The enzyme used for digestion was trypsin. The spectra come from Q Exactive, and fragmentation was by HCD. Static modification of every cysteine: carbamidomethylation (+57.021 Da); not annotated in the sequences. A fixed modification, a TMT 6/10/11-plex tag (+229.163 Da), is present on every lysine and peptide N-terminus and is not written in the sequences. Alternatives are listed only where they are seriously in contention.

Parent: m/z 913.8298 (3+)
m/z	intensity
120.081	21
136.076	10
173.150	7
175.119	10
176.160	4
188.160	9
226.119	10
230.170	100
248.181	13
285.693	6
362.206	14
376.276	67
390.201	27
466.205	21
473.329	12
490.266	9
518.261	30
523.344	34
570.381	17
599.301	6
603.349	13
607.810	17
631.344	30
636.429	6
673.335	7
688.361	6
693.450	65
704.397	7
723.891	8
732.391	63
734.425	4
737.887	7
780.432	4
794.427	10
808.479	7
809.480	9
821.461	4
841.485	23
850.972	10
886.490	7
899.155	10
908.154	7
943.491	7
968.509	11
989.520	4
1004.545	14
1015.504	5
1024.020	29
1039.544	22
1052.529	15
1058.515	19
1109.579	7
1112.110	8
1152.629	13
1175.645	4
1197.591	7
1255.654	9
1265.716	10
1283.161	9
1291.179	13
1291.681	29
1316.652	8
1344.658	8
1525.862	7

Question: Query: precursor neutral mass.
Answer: Subtract 1.00728 from the m/z and multiply the result by 3: 2738.468 Da.

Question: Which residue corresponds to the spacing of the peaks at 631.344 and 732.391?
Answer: Here the gap is 101.047, a match for threonine (T) with its residue mass of 101.048.

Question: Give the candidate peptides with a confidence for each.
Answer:
1. CQLTPNDRFILLACDGLFK (very strong)

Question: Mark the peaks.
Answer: {"intact tag": 230.170, "y1": 376.276, "y4": 693.450, "b4": 732.391, "y2": 523.344, "b2": 518.261, "b3": 631.344, "b15^2": 1024.020, "b1": 390.201, "y12^2": 841.485, "y7": 1039.544, "imm F": 120.081, "b7": 1058.515, "b8^2": 607.810, "b16^2": 1052.529, "y15^2": 1004.545, "a1": 362.206, "a3": 603.349, "y8": 1152.629, "y6": 968.509, "b11^2": 794.427, "b12^2": 850.972, "y9": 1265.716, "a2": 490.266, "b9-NH3": 1344.658, "a4": 704.397, "y11": 1525.862, "p-NH3^3": 908.154, "b10^2": 737.887, "b8-NH3": 1197.591, "b13^2": 886.490, "b6": 943.491, "y5": 808.479, "y3": 636.429, "b8-NH3^2": 599.301, "b15-NH3^2": 1015.504, "y18^2": 1175.645}

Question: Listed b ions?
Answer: b1, b2, b3, b4, b6, b7, b8, b10, b11, b12, b13, b15 and b16.

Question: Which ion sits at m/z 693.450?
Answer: That peak, m/z 693.450, is y4: the last 4 residues (GLFK), charge 1+.

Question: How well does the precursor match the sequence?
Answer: theoretical_mz=913.8291; error=+0.8 ppm.

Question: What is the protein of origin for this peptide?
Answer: Integrin-linked kinase-associated serine/threonine phosphatase 2C (ILKAP, Q9H0C8), residues 312 to 330.